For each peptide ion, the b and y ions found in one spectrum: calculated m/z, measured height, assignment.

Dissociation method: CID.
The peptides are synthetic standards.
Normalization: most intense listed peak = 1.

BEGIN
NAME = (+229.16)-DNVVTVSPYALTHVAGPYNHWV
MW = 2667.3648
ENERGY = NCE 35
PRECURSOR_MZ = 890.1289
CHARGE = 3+
304.166: 0.020 <y2+>
345.197: 0.080 <b1+>
359.669: 0.010 <y5++>
441.224: 0.030 <y3+>
459.240: 0.020 <b2+>
521.759: 0.050 <y9++>
555.267: 0.030 <y4+>
558.308: 0.080 <b3+>
590.288: 0.060 <y10++>
640.812: 0.070 <y11++>
657.377: 0.120 <b4+>
697.354: 0.070 <y12++>
718.331: 0.120 <y5+>
732.873: 0.160 <y13++>
758.425: 0.100 <b5+>
813.938: 0.450 <b13++>
815.383: 0.160 <y6+>
857.493: 1.000 <b6+>
862.931: 0.240 <y15++>
863.472: 0.690 <b14++>
872.405: 0.500 <y7+>
898.991: 0.170 <b15++>
906.447: 0.040 <y16++>
927.502: 0.220 <b16++>
943.442: 0.210 <y8+>
944.525: 0.280 <b7+>
955.981: 0.030 <y17++>
976.028: 0.020 <b17++>
1006.505: 0.030 <y18++>
1041.578: 0.050 <b8+>
1042.510: 0.140 <y9+>
1056.039: 0.040 <y19++>
1057.560: 0.070 <b18++>
1105.573: 0.080 <y20++>
1114.581: 0.410 <b19++>
1162.595: 0.110 <y21++>
1179.569: 0.080 <y10+>
1183.111: 0.280 <b20++>
1204.641: 0.030 <b9+>
1275.678: 0.050 <b10+>
1280.617: 0.060 <y11+>
1388.762: 0.030 <b11+>
1393.701: 0.020 <y12+>
1489.810: 0.070 <b12+>
END

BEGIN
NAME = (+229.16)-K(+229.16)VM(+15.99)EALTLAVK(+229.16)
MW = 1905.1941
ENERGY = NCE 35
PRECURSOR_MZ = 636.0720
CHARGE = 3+
330.236: 0.133 <y4++>
376.276: 0.533 <y1+>
475.344: 0.733 <y2+>
481.791: 0.267 <b4++>
517.309: 0.467 <b5++>
546.381: 1.000 <y3+>
573.852: 0.867 <b6++>
624.375: 0.333 <b7++>
659.465: 0.533 <y4+>
660.394: 0.133 <y10++>
680.917: 0.600 <b8++>
716.436: 0.733 <b9++>
760.513: 0.533 <y5+>
765.970: 0.200 <b10++>
873.597: 0.200 <y6+>
944.634: 0.133 <y7+>
END

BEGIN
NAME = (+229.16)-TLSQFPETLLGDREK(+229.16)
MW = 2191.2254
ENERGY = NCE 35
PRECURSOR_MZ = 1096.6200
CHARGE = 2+
331.218: 0.060 <b1+>
376.276: 0.160 <y1+>
444.302: 0.130 <b2+>
505.318: 0.050 <y2+>
530.322: 0.020 <y7++>
531.334: 0.130 <b3+>
580.845: 0.030 <y8++>
645.367: 0.030 <y9++>
659.393: 0.410 <b4+>
661.419: 0.740 <y3+>
693.893: 0.060 <y10++>
767.427: 0.060 <y11++>
776.446: 0.040 <y4+>
806.461: 0.570 <b5+>
831.457: 0.050 <y12++>
833.468: 0.190 <y5+>
844.464: 0.080 <b13++>
874.973: 0.110 <y13++>
903.514: 0.040 <b6+>
908.986: 0.090 <b14++>
931.515: 0.130 <y14++>
946.552: 0.200 <y6+>
1032.556: 0.970 <b7+>
1059.636: 0.140 <y7+>
1133.604: 0.080 <b8+>
1160.684: 0.310 <y8+>
1246.688: 0.120 <b9+>
1289.726: 0.050 <y9+>
1359.772: 0.150 <b10+>
1386.779: 1.000 <y10+>
1416.794: 0.040 <b11+>
1531.821: 0.590 <b12+>
1533.847: 0.320 <y11+>
1661.906: 0.090 <y12+>
1687.922: 0.040 <b13+>
1748.938: 0.200 <y13+>
1816.964: 0.110 <b14+>
1862.022: 0.120 <y14+>
END

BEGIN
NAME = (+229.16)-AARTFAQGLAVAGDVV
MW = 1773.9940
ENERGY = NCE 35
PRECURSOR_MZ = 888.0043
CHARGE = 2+
516.793: 0.048 <b8++>
528.346: 0.016 <b3+>
559.309: 0.032 <y6+>
608.854: 1.000 <b10++>
658.388: 0.968 <b11++>
693.906: 0.436 <b12++>
722.417: 0.242 <b13++>
776.462: 0.065 <b5+>
779.931: 0.807 <b14++>
829.465: 0.516 <b15++>
847.499: 0.097 <b6+>
975.557: 0.161 <b7+>
1032.579: 0.081 <b8+>
1145.663: 0.242 <b9+>
1146.615: 0.097 <y12+>
1216.700: 0.258 <b10+>
1315.768: 0.306 <b11+>
1386.806: 0.081 <b12+>
1403.764: 0.032 <y14+>
1443.827: 0.032 <b13+>
1474.801: 0.032 <y15+>
1558.854: 0.048 <b14+>
END

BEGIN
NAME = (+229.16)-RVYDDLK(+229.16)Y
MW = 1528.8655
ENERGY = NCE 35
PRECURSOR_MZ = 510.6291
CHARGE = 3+
182.081: 0.020 <y1+>
193.639: 0.020 <b1++>
243.174: 0.010 <b2++>
324.705: 0.030 <b3++>
382.219: 0.800 <b4++>
384.229: 0.020 <y4++>
386.271: 0.040 <b1+>
439.732: 1.000 <b5++>
441.742: 0.050 <y5++>
485.340: 0.030 <b2+>
496.274: 0.190 <b6++>
539.339: 0.140 <y2+>
648.403: 0.020 <b3+>
652.423: 0.370 <y3+>
674.903: 0.050 <b7++>
763.430: 0.020 <b4+>
767.450: 0.220 <y4+>
878.457: 0.030 <b5+>
882.477: 0.010 <y5+>
END

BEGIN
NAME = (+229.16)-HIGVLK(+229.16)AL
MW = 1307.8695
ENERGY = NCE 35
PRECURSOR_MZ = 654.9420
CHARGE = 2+
367.229: 0.530 <b1+>
471.831: 0.030 <y7++>
480.313: 0.460 <b2+>
537.335: 0.120 <b3+>
553.876: 0.520 <b6++>
560.397: 0.210 <y3+>
589.395: 0.800 <b7++>
636.403: 0.280 <b4+>
673.481: 0.280 <y4+>
749.487: 0.130 <b5+>
772.549: 0.100 <y5+>
829.571: 1.000 <y6+>
942.655: 0.650 <y7+>
END

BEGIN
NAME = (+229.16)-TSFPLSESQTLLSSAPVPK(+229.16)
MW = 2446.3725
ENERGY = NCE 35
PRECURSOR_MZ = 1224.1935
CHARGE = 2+
376.276: 0.050 <y1+>
418.250: 0.030 <b2+>
473.328: 1.000 <y2+>
565.318: 0.170 <b3+>
572.397: 0.020 <y3+>
662.371: 0.030 <b4+>
669.450: 0.420 <y4+>
740.487: 0.150 <y5+>
775.455: 0.110 <b5+>
827.519: 0.110 <y6+>
862.487: 0.080 <b6+>
914.551: 0.190 <y7+>
942.038: 0.020 <y16++>
991.530: 0.180 <b7+>
1027.635: 0.170 <y8+>
1059.088: 0.020 <y18++>
1078.562: 0.070 <b8+>
1140.719: 0.090 <y9+>
1206.620: 0.090 <b9+>
1241.767: 0.060 <y10+>
1307.668: 0.090 <b10+>
1369.825: 0.020 <y11+>
1420.752: 0.160 <b11+>
1456.857: 0.080 <y12+>
1533.836: 0.210 <b12+>
1585.900: 0.030 <y13+>
1620.868: 0.110 <b13+>
1672.932: 0.060 <y14+>
1707.900: 0.070 <b14+>
1778.937: 0.210 <b15+>
1786.016: 0.010 <y15+>
1875.990: 0.010 <b16+>
1883.069: 0.110 <y16+>
1975.059: 0.240 <b17+>
END

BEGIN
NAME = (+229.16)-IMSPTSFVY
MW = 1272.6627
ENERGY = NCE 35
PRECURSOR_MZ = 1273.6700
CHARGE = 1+
474.295: 0.130 <b2+>
561.327: 0.270 <b3+>
713.350: 0.040 <y6+>
759.427: 0.110 <b5+>
800.383: 0.020 <y7+>
846.459: 0.260 <b6+>
931.423: 0.020 <y8+>
993.528: 0.660 <b7+>
1092.596: 1.000 <b8+>
END

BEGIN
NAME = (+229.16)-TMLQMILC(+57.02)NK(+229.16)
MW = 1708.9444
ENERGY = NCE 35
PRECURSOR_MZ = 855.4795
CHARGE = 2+
331.218: 0.160 <b1+>
376.276: 0.210 <y1+>
462.258: 0.170 <b2+>
490.319: 0.110 <y2+>
504.283: 0.160 <y6++>
568.312: 0.100 <y7++>
575.342: 0.240 <b3+>
624.854: 0.020 <y8++>
650.349: 0.370 <y3+>
690.374: 0.150 <y9++>
703.401: 0.380 <b4+>
763.433: 0.560 <y4+>
834.442: 1.000 <b5+>
876.517: 0.220 <y5+>
947.526: 0.350 <b6+>
1007.558: 0.290 <y6+>
1060.610: 0.240 <b7+>
1135.616: 0.360 <y7+>
1220.640: 0.120 <b8+>
1248.701: 0.180 <y8+>
1334.683: 0.080 <b9+>
1379.741: 0.140 <y9+>
END

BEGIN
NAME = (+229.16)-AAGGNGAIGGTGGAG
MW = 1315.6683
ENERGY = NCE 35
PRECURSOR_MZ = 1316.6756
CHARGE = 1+
372.244: 0.030 <b2+>
429.266: 0.040 <b3+>
476.210: 0.020 <y7+>
486.287: 0.040 <b4+>
589.294: 0.030 <y8+>
600.330: 0.230 <b5+>
657.352: 0.370 <b6+>
728.389: 0.970 <b7+>
831.396: 0.020 <y11+>
841.473: 1.000 <b8+>
888.417: 0.020 <y12+>
898.494: 0.360 <b9+>
945.438: 0.040 <y13+>
955.516: 0.280 <b10+>
1016.476: 0.030 <y14+>
1056.564: 0.430 <b11+>
1113.585: 0.230 <b12+>
1170.606: 0.360 <b13+>
1241.644: 0.560 <b14+>
END

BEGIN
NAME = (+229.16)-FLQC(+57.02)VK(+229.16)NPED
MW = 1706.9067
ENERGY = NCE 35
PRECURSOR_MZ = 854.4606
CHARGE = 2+
360.140: 0.050 <y3+>
377.239: 0.190 <b1+>
416.224: 0.020 <y5++>
474.183: 0.020 <y4+>
490.323: 0.140 <b2+>
545.774: 0.020 <y7++>
609.803: 0.030 <y8++>
617.873: 0.250 <b6++>
618.381: 0.320 <b3+>
666.345: 0.070 <y9++>
674.894: 1.000 <b7++>
723.421: 0.180 <b8++>
778.412: 0.200 <b4+>
787.942: 0.840 <b9++>
831.441: 0.350 <y5+>
877.480: 0.100 <b5+>
930.509: 0.100 <y6+>
1090.540: 0.160 <y7+>
1218.599: 0.100 <y8+>
1234.738: 0.060 <b6+>
1331.683: 0.130 <y9+>
1348.781: 0.080 <b7+>
END